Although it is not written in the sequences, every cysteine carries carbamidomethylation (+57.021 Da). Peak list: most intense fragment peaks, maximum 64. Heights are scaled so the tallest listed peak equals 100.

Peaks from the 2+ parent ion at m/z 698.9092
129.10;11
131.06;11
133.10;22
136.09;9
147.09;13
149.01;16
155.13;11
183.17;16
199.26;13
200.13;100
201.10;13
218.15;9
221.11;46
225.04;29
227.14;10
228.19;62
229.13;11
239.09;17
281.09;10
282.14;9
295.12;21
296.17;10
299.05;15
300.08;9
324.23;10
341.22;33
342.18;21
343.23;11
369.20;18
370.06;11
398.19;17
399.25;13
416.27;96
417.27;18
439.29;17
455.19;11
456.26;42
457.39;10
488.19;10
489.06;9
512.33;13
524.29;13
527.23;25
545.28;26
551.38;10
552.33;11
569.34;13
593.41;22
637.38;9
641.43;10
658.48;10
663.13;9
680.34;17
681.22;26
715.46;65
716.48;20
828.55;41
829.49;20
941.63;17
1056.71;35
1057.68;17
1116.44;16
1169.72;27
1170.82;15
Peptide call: NLLDILGLEPTAK (confidence 99%)
Elemental formula: C63H109N15O20 | Error: +4.7 ppm | Cleavages seen: 10 of 12 | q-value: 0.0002 | Source protein: Uncharacterized protein (Tb06.28P18.470, Q585P4) | Residues: 481-493 | Order not shown by the fragments: N1-L2, P10-T11
Peak labels: y1-H2O 129.10, y1 147.09, a2 200.13, y2 218.15, b2 228.19, b3-NH3 324.23, b3 341.22, y4 416.27, y4 iso1 417.27, b4-NH3 439.29, b4 456.26, b4 iso1 457.39, y5 545.28, b5-H2O 551.38, b5-NH3 552.33, b5 569.34, y6-NH3 641.43, y6 658.48, y7 715.46, y7 iso1 716.48, y8 828.55, y8 iso1 829.49, y9 941.63, y10 1056.71, y10 iso1 1057.68, y11 1169.72, y11 iso1 1170.82

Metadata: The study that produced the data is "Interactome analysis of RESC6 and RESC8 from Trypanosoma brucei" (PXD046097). Material from Trypanosoma brucei was analysed. The sample: strain: procyclic form 29-13; material: mitochondrial extract; extract: streptavidin pulldown of biotinylated proteins; genotype: RESC6-TurboID, RESC14 RNAi. Proteins were cut into peptides with trypsin. The spectra come from Orbitrap Fusion Lumos, and fragmentation was by HCD. Low-resolution MS/MS; allow 0.5 m/z on fragment masses.